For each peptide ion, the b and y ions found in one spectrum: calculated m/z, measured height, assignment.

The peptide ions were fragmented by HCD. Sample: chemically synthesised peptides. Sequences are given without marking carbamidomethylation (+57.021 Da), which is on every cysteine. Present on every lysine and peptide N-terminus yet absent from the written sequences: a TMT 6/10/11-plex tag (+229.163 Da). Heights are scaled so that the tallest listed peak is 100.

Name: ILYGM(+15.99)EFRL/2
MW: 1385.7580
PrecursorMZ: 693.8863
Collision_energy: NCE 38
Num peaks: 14
132.10 3 y1
288.20 7 y2
343.25 100 b1
435.27 85 y3
456.34 60 b2
564.31 11 y4
628.34 7 b8²⁺
676.42 36 b4
768.37 4 y6
823.46 7 b5
931.43 6 y7
952.50 10 b6
1044.52 7 y8
1099.57 1 b7

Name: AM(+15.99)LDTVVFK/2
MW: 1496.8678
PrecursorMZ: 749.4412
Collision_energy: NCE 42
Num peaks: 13
301.21 82 b1
376.28 88 y1
448.24 17 b2
523.34 100 y2
622.41 67 y3
676.35 17 b4
721.48 35 y4
777.40 10 b5
822.53 52 y5
876.47 13 b6
937.56 21 y6
975.54 7 b7
1050.64 7 y7

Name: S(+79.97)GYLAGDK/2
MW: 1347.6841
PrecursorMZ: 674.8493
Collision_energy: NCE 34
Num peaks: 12
376.28 100 y1
397.17 23 b1
491.30 14 y2
548.32 37 y3
617.25 10 b3
619.36 42 y4
730.34 12 b4
732.45 19 y5
801.37 6 b5
895.51 6 y6
952.53 20 y7
973.42 10 b7

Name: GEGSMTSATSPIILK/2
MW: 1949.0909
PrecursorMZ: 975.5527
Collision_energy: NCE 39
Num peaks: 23
287.19 22 b1
376.28 100 y1
416.23 44 b2
473.26 27 b3
489.36 68 y2
560.29 72 b4
602.44 37 y3
691.33 54 b5
715.53 5 y4
792.38 40 b6
812.58 35 y5
879.41 49 b7
899.61 13 y6
950.45 50 b8
1000.66 9 y7
1051.49 37 b9
1071.70 5 y8
1138.52 37 b10
1158.73 4 y9
1235.58 5 b11
1348.66 18 b12
1390.82 2 y11
1461.75 6 b13

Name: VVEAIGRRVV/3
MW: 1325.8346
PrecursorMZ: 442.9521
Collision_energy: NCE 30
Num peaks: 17
118.09 6 y1
217.15 3 y2
293.69 3 y5²⁺
329.24 23 b1
350.23 3 y6²⁺
373.26 6 y3
385.75 100 y7²⁺
428.31 47 b2
450.27 5 y8²⁺
477.80 6 b7²⁺
499.81 16 y9²⁺
529.36 8 y4
555.85 2 b8²⁺
557.35 94 b3
628.39 65 b4
741.47 2 b5
770.50 1 y7

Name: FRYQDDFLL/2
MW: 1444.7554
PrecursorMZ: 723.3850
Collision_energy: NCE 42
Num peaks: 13
132.10 3 y1
245.19 3 y2
377.24 3 b1
412.73 3 b4²⁺
470.25 24 b5²⁺
527.76 100 b6²⁺
533.34 2 b2
601.30 6 b7²⁺
696.40 4 b3
824.46 1 b4
939.49 5 b5
1054.52 18 b6
1201.58 2 b7

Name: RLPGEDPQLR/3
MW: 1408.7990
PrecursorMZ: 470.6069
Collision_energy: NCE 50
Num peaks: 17
175.12 100 y1
193.64 66 b1²⁺
250.18 3 b2²⁺
257.16 3 y4²⁺
288.20 19 y2
298.71 3 b3²⁺
327.22 12 b4²⁺
386.27 17 b1
391.74 27 b5²⁺
416.26 14 y3
449.25 65 b6²⁺
497.78 1 b7²⁺
513.31 95 y4
782.47 4 b5
814.41 3 y7
897.50 5 b6
911.46 2 y8